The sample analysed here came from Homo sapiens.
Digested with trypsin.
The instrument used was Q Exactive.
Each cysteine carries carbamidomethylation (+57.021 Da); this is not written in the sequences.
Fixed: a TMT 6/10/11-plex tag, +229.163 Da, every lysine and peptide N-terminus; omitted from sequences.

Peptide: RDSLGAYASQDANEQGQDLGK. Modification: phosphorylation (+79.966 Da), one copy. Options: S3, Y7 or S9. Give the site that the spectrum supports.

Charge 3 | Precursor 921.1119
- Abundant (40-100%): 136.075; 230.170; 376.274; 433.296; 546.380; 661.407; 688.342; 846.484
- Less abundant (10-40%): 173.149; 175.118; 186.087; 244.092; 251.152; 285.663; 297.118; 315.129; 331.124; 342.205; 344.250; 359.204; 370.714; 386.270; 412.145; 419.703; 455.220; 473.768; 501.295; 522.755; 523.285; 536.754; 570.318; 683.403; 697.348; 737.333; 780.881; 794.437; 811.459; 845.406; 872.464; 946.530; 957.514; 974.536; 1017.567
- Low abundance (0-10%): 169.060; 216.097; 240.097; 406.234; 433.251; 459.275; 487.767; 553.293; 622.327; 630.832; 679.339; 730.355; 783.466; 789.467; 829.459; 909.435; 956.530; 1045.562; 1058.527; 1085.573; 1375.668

Ion evidence (b(5)++ at 419.703, b(6)++ at 455.220 and b(6) at 909.435) fits S3, not Y7. Ion(s) b(5)++ at 419.703, b(6)++ at 455.220 and b(7)++ at 536.754: match for S3, no match for S9. The modified site is S3, giving RDS[Phospho]LGAYASQDANEQGQDLGK.

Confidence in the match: 99%
Interpreted peaks: 376.274 = y(1); 433.296 = y(2); 546.380 = y(3); 661.407 = y(4); 789.467 = y(5); 846.484 = y(6); 974.536 = y(7); 845.406 = y(14)++; 386.270 = b(1); 501.295 = b(2); 251.152 = b(2)++; 419.703 = b(5)++; 909.435 = b(6); 455.220 = b(6)++; 536.754 = b(7)++; 737.333 = b(11)++; 829.459 = y(6)-NH3; 956.530 = y(7)-H2O; 957.514 = y(7)-NH3; 1085.573 = y(8)-H2O; 570.318 = b(3)-H3PO4; 285.663 = b(3)-H3PO4++; 683.403 = b(4)-H3PO4; 342.205 = b(4)-H3PO4++; 370.714 = b(5)-H3PO4++; 811.459 = b(6)-H3PO4; 406.234 = b(6)-H3PO4++; 487.767 = b(7)-H3PO4++; 1045.562 = b(8)-H3PO4; 523.285 = b(8)-H3PO4++; 630.832 = b(10)-H3PO4++; 1375.668 = b(11)-H3PO4; 688.342 = b(11)-H3PO4++; 780.881 = b(13)-H3PO4++; 186.087 = internal-AN; 216.097 = internal-SQ; 244.092 = internal-QD; 315.129 = internal-QDA; 331.124 = internal-SQD; 136.075 = immonium Y; 230.170 = intact tag